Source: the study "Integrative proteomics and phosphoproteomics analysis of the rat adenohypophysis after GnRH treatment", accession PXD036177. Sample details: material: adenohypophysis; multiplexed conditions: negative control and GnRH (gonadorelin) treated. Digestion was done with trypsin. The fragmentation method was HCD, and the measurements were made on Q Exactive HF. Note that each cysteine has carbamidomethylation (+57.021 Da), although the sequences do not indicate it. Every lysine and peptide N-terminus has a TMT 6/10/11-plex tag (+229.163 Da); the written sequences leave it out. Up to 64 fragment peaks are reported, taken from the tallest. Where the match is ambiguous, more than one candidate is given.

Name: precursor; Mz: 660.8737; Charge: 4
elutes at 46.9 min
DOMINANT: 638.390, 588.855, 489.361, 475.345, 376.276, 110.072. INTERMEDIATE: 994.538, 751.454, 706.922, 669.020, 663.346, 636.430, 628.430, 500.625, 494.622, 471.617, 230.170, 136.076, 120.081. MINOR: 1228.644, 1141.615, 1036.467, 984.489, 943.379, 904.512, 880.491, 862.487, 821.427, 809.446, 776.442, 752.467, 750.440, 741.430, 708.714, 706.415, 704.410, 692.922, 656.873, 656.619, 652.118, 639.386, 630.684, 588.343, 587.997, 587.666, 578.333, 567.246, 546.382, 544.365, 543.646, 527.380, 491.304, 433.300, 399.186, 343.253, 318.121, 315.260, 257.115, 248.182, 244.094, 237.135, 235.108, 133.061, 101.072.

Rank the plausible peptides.
1) IFVDKDVHSFNEDFLK, confident, 99%

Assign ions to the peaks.
110.072  imm(H)
120.081  imm(F)
230.170  whole tag
235.108  int SF
237.135  int VH
244.094  int NE
315.260  a1
343.253  b1
376.276  y1
471.617  b8(3+)
489.361  y2
500.625  b9(3+)
587.666  b11(3+)
587.997  b11(3+)+i
588.855  b6(2+)
630.684  b12(3+)
636.430  y3
638.390  b7(2+)
656.619  parent-NH3(4+)
656.873  parent-NH3(4+)+i
669.020  b13(3+)
704.410  b4
706.922  b8(2+)
741.430  b9-H2O(2+)
750.440  b9(2+)
751.454  y4
862.487  y5-H2O
880.491  y5
994.538  y6
1141.615  y7
1228.644  y8

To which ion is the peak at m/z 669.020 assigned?
m/z 669.020 is labelled b13(3+), which refers to the first 13 residues (IFVDKDVHSFNED), charge 3+.

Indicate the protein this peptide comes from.
RCG36843 (Naa16, A6HTY9), residues 740 to 755.